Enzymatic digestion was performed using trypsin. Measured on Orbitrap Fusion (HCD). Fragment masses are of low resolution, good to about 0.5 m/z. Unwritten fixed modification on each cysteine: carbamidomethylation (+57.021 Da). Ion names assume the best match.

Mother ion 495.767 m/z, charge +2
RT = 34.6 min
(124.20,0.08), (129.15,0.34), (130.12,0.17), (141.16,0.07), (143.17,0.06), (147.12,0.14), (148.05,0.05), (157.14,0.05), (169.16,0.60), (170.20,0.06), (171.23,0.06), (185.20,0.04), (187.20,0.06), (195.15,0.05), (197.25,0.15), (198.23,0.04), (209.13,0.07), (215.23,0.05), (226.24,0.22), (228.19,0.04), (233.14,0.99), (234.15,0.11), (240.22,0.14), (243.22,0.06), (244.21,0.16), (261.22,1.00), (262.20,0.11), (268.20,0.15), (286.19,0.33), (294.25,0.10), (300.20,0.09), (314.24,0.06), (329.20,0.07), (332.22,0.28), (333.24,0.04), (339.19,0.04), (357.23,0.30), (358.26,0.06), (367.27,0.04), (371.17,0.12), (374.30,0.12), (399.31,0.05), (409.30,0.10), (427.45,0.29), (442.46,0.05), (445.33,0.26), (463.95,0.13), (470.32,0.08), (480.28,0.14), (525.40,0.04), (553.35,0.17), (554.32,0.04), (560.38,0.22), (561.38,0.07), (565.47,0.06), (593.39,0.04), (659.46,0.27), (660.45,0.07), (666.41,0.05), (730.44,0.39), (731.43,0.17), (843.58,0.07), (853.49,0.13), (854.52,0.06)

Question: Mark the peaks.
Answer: 147.12 [y1] | 374.30 [y3] | 445.33 [y4] | 560.38 [y5] | 659.46 [y6] | 730.44 [y7] | 843.58 [y8] | 332.22 [b3] | 129.15 [y1-H2O] | 244.21 [y2-NH3] | 314.24 [b3-H2O] | 233.14 [a2] | 261.22 [y2 or b2] | 561.38 [y5 isotope] | 660.45 [y6 isotope] | 731.43 [y7 isotope]

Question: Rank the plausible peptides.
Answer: M[Oxidation]LAVDAINK
Confidence: 99%

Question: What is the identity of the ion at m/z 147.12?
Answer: The ion y1 gives the peak at m/z 147.12; it corresponds to the last residue (K), charge 1+.

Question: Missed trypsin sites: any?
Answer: Count: 0.